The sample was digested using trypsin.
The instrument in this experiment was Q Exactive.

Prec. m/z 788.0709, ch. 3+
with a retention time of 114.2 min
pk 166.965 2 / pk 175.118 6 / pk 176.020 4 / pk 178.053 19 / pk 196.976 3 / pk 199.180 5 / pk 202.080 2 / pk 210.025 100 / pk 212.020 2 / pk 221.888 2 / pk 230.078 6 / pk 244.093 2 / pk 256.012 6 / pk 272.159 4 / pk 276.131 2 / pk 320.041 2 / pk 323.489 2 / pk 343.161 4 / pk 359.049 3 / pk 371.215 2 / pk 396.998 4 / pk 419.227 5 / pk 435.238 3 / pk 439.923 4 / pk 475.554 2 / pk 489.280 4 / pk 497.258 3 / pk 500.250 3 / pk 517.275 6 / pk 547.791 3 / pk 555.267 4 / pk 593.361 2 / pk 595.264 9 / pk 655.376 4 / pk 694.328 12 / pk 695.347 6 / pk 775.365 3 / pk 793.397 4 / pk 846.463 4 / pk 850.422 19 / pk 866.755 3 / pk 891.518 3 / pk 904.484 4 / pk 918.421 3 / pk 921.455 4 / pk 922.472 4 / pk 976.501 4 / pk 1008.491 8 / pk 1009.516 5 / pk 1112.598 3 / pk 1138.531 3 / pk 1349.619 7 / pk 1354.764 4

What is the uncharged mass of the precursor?
Neutral mass = 3 × (m/z − 1.00728) = 2361.191 Da.

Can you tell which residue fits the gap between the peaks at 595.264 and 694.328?
Gap of 99.064 observed, consistent with residue mass 99.068 for valine (V).

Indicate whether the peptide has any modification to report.
Yes, record carbamidomethylation on C19.

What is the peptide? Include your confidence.
DNLAKLPTGTTLESAGVVC[Carbamidomethyl]PYR
Confidence in the match: 99%

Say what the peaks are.
850.422	y7
694.328	y5
595.264	y4
1008.491	y9
230.078	b2
175.118	y1
921.455	y8
793.397	y6
343.161	b3
655.376	b6
435.238	y3
547.791	b11-H2O²⁺
1112.598	b11
202.080	a2

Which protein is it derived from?
DNA polymerase subunit gamma-1 (POLG, P54098, Homo sapiens), residues 629 to 650.

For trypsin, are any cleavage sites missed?
Cleavage was missed after K5, for a total of 1.

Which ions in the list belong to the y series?
y1, y3, y4, y5, y6, y7, y8 and y9.